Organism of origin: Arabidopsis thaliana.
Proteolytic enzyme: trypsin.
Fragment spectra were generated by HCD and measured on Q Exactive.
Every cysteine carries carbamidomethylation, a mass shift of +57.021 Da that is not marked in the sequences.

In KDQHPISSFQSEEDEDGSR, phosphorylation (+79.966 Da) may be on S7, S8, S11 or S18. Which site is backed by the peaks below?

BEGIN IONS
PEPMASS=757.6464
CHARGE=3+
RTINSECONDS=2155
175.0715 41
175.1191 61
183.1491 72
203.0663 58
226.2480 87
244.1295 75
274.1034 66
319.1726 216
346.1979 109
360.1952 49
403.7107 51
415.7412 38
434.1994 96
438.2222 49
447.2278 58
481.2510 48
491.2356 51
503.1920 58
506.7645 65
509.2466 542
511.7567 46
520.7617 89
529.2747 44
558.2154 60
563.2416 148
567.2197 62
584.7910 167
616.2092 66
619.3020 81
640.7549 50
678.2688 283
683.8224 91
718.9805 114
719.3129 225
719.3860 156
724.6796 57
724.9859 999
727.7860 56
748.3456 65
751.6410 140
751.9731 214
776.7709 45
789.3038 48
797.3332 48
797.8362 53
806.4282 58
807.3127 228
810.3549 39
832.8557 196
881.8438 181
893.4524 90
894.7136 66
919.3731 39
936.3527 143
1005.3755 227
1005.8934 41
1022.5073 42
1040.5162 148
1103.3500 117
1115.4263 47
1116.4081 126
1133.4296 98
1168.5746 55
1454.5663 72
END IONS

The residue carrying it is S11: KDQHPISSFQS(ph)EEDEDGSR. S11 fits b10²⁺ at 584.7910, b9 at 1040.5162 and y9 at 1103.3500; the alternative, S8, fails to. There is a fit between b10²⁺ at 584.7910, b9 at 1040.5162 and y9 at 1103.3500 and S11, and none between b10²⁺ at 584.7910, b9 at 1040.5162 and y9 at 1103.3500 and S7. A modification at S11 accounts for y3 at 319.1726, y6 at 678.2688 and y7 at 807.3127, whereas one at S18 does not.

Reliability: 0.99
Annotation: 175.0715 internal SS | 175.1191 y1 | 244.1295 b2 | 319.1726 y3 | 360.1952 b6²⁺ | 403.7107 b7²⁺ | 434.1994 y4 | 438.2222 b8-H2O²⁺ | 447.2278 b8²⁺ | 481.2510 a4 | 491.2356 b4-H2O | 503.1920 y9-H3PO4²⁺ | 509.2466 b4 | 511.7567 b9-H2O²⁺ | 520.7617 b9²⁺ | 563.2416 y5 | 567.2197 y10-H3PO4²⁺ | 584.7910 b10²⁺ | 616.2092 y10²⁺ | 619.3020 b11-H3PO4²⁺ | 640.7549 y11-H3PO4²⁺ | 678.2688 y6 | 683.8224 b12-H3PO4²⁺ | 719.3860 b6 | 724.9859 parent-H3PO4³⁺ | 727.7860 y13-H3PO4²⁺ | 748.3456 b13-H3PO4²⁺ | 751.6410 parent-H2O³⁺ | 751.9731 parent-NH3³⁺ | 776.7709 y13²⁺ | 789.3038 y7-H2O | 797.3332 b13²⁺ | 797.8362 b13²⁺ 13C | 807.3127 y7 | 832.8557 y15-H3PO4²⁺ | 881.8438 y15²⁺ | 893.4524 b8 | 919.3731 b15²⁺ | 936.3527 y8 | 1005.8934 y17-NH3²⁺ | 1022.5073 b9-H2O | 1040.5162 b9 | 1103.3500 y9 | 1133.4296 y10-H3PO4 | 1168.5746 b10 | 1454.5663 y13-H3PO4